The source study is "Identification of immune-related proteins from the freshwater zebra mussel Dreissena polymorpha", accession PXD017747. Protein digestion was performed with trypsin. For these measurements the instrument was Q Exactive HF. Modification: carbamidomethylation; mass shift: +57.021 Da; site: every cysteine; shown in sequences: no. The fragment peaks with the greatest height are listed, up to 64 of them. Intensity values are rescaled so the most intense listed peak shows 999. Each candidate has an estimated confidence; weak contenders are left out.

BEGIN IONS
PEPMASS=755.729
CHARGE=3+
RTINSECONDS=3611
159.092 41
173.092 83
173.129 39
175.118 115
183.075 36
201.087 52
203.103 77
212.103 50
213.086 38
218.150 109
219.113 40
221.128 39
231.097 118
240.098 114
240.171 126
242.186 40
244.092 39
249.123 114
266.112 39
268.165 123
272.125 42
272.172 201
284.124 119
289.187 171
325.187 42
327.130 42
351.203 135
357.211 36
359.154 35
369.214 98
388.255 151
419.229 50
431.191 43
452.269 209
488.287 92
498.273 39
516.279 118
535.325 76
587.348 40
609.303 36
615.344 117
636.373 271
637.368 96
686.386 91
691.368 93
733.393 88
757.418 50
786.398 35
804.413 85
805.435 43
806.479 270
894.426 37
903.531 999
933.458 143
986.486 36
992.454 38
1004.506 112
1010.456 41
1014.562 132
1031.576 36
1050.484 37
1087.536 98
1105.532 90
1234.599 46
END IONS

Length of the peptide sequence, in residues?
Residues: 21.

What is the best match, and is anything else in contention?
IKDQTFAEATEQPGITFVAAK (99%)

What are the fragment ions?
218.150 y2 | 289.187 y3 | 388.255 y4 | 535.325 y5 | 268.165 y5++ | 636.373 y6 | 806.479 y8 | 903.531 y9 | 452.269 y9++ | 1031.576 y10 | 242.186 b2 | 357.211 b3 | 733.393 b6 | 804.413 b7 | 933.458 b8 | 1004.506 b9 | 1234.599 b11 | 1014.562 y10-NH3 | 986.486 b9-H2O | 1087.536 b10-H2O | 173.092 int AT | 183.075 int AE-H2O | 201.087 int AE | 203.103 int TE-CO | 213.086 int TE-H2O | 219.113 int FA | 221.128 int TF-CO | 231.097 int TE | 244.092 int DQ | 249.123 int TF | 272.125 int AEA | 359.154 int TEQ | 369.214 int PGIT | 419.229 int GITF | 516.279 int PGITF